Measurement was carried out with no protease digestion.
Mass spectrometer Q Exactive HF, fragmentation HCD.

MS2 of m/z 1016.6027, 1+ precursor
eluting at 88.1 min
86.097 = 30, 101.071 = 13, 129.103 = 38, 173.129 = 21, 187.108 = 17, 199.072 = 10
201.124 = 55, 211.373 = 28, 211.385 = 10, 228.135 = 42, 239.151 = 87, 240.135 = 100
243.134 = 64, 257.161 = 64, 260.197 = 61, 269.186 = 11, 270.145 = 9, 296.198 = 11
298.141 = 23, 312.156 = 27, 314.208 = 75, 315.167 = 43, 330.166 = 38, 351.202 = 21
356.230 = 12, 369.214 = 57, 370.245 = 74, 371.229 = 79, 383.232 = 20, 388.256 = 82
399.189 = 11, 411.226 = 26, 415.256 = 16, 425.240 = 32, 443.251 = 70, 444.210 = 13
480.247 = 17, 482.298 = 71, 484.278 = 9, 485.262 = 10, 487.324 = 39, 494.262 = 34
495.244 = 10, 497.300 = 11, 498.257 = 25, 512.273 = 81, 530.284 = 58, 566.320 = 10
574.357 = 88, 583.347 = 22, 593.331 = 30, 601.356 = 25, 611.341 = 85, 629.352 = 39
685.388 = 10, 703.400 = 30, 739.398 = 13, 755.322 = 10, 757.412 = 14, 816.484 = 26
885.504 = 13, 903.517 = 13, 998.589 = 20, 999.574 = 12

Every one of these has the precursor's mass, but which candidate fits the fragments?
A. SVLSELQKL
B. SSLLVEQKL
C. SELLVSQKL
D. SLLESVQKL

Best fit: D
Per candidate, the matched b and y ions number 6 for A, 5 for B, 8 for C and 13 for D.

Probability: 99%
What each peak is:
  574.357 y5
  611.341 b6-18
  388.256 y3
  512.273 b5-18
  314.208 b3
  370.245 y3-18
  443.251 b4
  257.161 int(QK)
  243.134 int(LE)
  260.197 y2
  530.284 b5
  201.124 b2
  315.167 int(SVQ)
  228.135 int(VQ)
  629.352 b6
  487.324 y4
  330.166 int(LES)
  425.240 b4-18
  703.400 y6
  86.097 imm(L/I)
  312.156 int(LES-18)
  816.484 y7
  601.356 a6
  173.129 a2
  998.589 parent-18
  187.108 int(SV)
  415.256 a4
  757.412 b7
  739.398 b7-18
  101.071 imm(Q)
  885.504 b8
  444.210 int(ESVQ)
  999.574 parent-17
  356.230 int(VQK)
  685.388 y6-18